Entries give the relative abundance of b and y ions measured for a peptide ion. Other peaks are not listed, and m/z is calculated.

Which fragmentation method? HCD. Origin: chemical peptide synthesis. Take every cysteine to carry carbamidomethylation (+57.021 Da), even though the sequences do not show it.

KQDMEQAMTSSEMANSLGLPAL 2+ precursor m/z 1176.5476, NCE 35
pk 203.139 10.0 "y2",
pk 257.161 2.0 "b2",
pk 300.192 100.0 "y3",
pk 372.188 7.0 "b3",
pk 413.276 6.0 "y4",
pk 503.228 3.0 "b4",
pk 632.271 6.0 "b5",
pk 683.784 3.0 "b12(2+)",
pk 749.305 2.0 "b13(2+)",
pk 760.329 7.0 "b6",
pk 784.823 2.0 "b14(2+)",
pk 831.367 12.0 "b7",
pk 885.361 7.0 "b16(2+)",
pk 962.407 10.0 "b8",
pk 1150.487 3.0 "b10",
pk 1366.561 3.0 "b12",
pk 1497.602 2.0 "b13"

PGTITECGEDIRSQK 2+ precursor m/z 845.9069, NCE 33
pk 147.113 20.8 "y1",
pk 155.081 20.8 "b2",
pk 256.129 79.2 "b3",
pk 362.203 8.3 "y3",
pk 369.213 16.7 "b4",
pk 518.305 12.5 "y4",
pk 599.304 8.3 "b6",
pk 631.389 79.2 "y5",
pk 746.416 20.8 "y6",
pk 768.870 12.5 "y13(2+)",
pk 772.854 16.7 "b14(2+)",
pk 797.380 12.5 "y14(2+)",
pk 875.458 12.5 "y7",
pk 932.480 41.7 "y8",
pk 1060.425 25.0 "b10",
pk 1092.510 58.3 "y9",
pk 1221.553 54.2 "y10",
pk 1322.600 100.0 "y11",
pk 1544.701 16.7 "b14"

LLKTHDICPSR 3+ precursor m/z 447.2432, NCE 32
pk 175.119 23.0 "y1",
pk 180.106 5.0 "y3(2+)",
pk 227.175 16.0 "b2",
pk 260.121 5.0 "y4(2+)",
pk 262.151 6.0 "y2",
pk 297.192 2.0 "b5(2+)",
pk 316.663 2.0 "y5(2+)",
pk 354.706 33.0 "b6(2+)",
pk 359.204 95.0 "y3",
pk 411.248 4.0 "b7(2+)",
pk 442.706 100.0 "y7(2+)",
pk 456.318 3.0 "b4",
pk 491.263 2.0 "b8(2+)",
pk 493.230 67.0 "y8(2+)",
pk 519.234 91.0 "y4",
pk 557.277 100.0 "y9(2+)",
pk 593.377 3.0 "b5",
pk 613.819 64.0 "y10(2+)",
pk 632.318 73.0 "y5",
pk 708.404 22.0 "b6",
pk 747.345 91.0 "y6",
pk 821.488 3.0 "b7",
pk 884.404 41.0 "y7",
pk 985.452 44.0 "y8"